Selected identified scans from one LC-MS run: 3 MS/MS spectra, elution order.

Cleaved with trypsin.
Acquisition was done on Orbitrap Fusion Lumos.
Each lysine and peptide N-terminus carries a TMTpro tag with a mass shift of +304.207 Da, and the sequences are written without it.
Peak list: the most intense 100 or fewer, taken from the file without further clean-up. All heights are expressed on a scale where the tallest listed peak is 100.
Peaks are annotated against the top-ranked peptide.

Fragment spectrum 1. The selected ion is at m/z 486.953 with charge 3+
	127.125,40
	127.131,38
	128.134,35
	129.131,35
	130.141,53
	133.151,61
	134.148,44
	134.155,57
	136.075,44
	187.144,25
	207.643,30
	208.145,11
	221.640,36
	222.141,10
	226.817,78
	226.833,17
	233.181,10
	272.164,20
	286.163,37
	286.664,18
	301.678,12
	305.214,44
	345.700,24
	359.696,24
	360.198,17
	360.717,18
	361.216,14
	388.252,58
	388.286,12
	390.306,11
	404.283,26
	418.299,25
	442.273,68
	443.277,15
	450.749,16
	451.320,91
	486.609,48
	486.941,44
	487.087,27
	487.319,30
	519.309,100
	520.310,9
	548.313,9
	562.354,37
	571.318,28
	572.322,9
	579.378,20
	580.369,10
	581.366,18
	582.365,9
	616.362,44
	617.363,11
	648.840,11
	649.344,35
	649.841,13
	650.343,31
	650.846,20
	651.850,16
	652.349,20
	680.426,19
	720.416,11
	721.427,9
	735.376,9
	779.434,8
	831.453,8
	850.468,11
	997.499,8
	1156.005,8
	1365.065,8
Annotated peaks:
m/z 451.320: y1 +K
m/z 579.378: y2 +Q
m/z 680.426: y3 +T
m/z 404.283: b1 +V
m/z 519.309: b2 +D
m/z 616.362: b3 +P
m/z 562.354: y2-NH3
m/z 136.075: Y immonium
m/z 305.214: intact tag
m/z 127.125: reporter ion
m/z 127.131: reporter ion
m/z 128.134: reporter ion
m/z 129.131: reporter ion
m/z 130.141: reporter ion
m/z 133.151: reporter ion
m/z 134.148: reporter ion
m/z 134.155: reporter ion
m/z 520.310: b2+i
m/z 617.363: b3+i
Rank 1: VDPYTQK
Estimated confidence: confident
Formula: C54[13C]14H109N11[15N]4O19
Calculated monoisotopic mass: 1457.8375 Da
Bonds covered: 6 of 6
Residues the ladder does not order: none

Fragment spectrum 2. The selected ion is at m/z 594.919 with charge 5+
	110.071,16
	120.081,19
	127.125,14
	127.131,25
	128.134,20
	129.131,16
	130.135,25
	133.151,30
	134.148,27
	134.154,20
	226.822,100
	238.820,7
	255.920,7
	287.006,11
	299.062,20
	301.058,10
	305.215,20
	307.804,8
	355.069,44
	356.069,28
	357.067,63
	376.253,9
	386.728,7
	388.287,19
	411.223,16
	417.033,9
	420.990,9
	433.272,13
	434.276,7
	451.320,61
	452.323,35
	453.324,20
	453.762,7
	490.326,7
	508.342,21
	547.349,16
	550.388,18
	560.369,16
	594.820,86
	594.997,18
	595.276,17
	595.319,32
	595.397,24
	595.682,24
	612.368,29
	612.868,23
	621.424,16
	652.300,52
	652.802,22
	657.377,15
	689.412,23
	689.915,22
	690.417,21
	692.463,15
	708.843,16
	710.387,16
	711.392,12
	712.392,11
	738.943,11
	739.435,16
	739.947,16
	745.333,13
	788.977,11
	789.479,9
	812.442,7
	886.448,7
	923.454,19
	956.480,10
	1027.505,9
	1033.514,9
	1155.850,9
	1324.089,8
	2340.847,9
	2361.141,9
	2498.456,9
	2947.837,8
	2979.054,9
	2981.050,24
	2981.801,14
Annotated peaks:
m/z 451.320: y1 +K
m/z 508.342: y2 +G
m/z 621.424: y3 +L
m/z 692.463: y4 +A
m/z 657.377: y10^2
m/z 923.454: b5
m/z 652.300: b8^2 +HEN
m/z 708.843: b9^2 +L
m/z 1027.505: b15-NH3^2
m/z 110.071: H immonium
m/z 120.081: F immonium
m/z 305.215: intact tag
m/z 127.125: reporter ion
m/z 127.131: reporter ion
m/z 128.134: reporter ion
m/z 129.131: reporter ion
m/z 130.135: reporter ion
m/z 133.151: reporter ion
m/z 134.148: reporter ion
m/z 134.154: reporter ion
m/z 452.323: y1+i
m/z 453.324: y1+2i
m/z 652.802: b8^2+i
Rank 1: NNEFNHENLQLGINEAHALGK
Estimated confidence: probable
Formula: C117[13C]14H206N34[15N]4O40
Calculated monoisotopic mass: 2969.5605 Da
Bonds covered: 8 of 20
Residues the ladder does not order: N1-N5, H6-N8, Q10-L11, G12-H17

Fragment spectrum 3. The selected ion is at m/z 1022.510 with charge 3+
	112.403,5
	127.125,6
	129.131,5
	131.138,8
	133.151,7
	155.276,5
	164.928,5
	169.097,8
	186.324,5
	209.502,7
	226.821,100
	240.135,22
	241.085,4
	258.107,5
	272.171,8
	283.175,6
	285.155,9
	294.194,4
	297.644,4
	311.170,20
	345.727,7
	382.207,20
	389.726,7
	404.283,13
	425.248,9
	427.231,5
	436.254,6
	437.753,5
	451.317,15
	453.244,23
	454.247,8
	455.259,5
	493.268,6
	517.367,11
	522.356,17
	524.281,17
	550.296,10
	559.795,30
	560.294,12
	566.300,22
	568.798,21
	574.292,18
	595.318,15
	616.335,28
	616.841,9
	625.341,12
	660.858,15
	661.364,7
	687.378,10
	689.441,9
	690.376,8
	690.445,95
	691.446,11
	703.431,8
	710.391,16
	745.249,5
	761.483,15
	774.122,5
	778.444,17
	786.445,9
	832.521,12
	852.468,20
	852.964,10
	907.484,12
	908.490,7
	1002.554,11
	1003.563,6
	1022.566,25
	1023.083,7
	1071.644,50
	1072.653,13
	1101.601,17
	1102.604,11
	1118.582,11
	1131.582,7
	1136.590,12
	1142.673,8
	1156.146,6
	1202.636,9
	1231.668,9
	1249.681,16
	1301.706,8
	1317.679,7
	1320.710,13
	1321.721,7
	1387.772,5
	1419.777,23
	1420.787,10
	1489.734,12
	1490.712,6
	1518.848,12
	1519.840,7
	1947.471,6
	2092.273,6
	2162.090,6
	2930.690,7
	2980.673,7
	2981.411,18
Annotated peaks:
m/z 272.171: y2 +PR
m/z 574.292: y5 +SSQ
m/z 687.378: y6 +L
m/z 786.445: y7 +V
m/z 1101.601: y10 +PFA
m/z 1317.679: y12 +DT
m/z 1489.734: y14 +GD
m/z 404.283: b1 +V
m/z 517.367: b2 +L
m/z 703.431: b4 +GE
m/z 1002.554: b7 +NGQ
m/z 1202.636: b9 +EA
m/z 1301.706: b10 +V
m/z 127.125: reporter ion
m/z 129.131: reporter ion
m/z 131.138: reporter ion
m/z 133.151: reporter ion
m/z 1003.563: b7+i
m/z 1102.604: y10+i
Rank 1: VLGENGQEAVGSMGDDTPFAVLSSQPR
Estimated confidence: probable
Formula: C124[13C]7H210N34[15N]2O46S
Calculated monoisotopic mass: 3064.5096 Da
Bonds covered: 13 of 26
Residues the ladder does not order: G3-E4, N5-Q7, E8-A9, G11-M13, G14-D15, D16-T17, P18-A20, S23-Q25, P26-R27